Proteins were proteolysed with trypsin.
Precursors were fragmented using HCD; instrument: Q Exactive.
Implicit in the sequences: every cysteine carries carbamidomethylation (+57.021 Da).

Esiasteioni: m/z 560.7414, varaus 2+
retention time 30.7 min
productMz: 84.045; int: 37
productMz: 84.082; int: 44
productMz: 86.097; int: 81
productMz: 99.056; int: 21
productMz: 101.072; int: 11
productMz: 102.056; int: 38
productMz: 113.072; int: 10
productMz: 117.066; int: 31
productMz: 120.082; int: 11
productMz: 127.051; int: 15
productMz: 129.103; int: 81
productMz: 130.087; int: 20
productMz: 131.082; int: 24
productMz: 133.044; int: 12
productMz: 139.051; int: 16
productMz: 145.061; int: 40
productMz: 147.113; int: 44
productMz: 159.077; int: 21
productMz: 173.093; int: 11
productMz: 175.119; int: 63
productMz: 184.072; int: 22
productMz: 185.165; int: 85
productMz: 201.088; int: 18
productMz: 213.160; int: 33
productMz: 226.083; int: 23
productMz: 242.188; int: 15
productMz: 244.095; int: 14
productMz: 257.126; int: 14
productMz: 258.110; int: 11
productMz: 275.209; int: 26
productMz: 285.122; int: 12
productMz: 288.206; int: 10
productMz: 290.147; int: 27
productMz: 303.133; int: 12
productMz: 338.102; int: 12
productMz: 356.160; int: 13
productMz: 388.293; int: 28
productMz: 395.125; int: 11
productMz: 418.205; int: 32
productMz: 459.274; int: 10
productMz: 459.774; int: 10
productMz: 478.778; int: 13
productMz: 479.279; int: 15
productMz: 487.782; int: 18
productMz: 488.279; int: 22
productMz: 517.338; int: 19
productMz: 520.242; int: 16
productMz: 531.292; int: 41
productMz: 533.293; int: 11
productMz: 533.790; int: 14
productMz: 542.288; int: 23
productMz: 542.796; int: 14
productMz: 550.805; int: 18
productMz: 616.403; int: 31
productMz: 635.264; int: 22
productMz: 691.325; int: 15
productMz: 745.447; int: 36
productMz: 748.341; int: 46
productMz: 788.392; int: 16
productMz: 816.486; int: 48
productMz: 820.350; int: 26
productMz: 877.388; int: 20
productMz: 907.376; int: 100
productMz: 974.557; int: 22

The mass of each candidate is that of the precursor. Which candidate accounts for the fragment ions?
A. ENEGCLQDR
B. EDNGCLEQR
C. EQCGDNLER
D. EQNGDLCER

It is A, ENEGCLQDR. How many b and y ions match? 8 for A, 1 for B, 3 for C and 2 for D.

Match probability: 0.99
What each peak is: 84.05 (immonium E-H2O); 86.10 (immonium L/I); 101.07 (immonium Q); 102.06 (a1); 133.04 (immonium C(cam)); 175.12 (y1); 226.08 (b2-H2O); 244.10 (b2); 290.15 (y2); 418.21 (y3); 531.29 (y4); 691.33 (y5); 748.34 (y6); 877.39 (y7)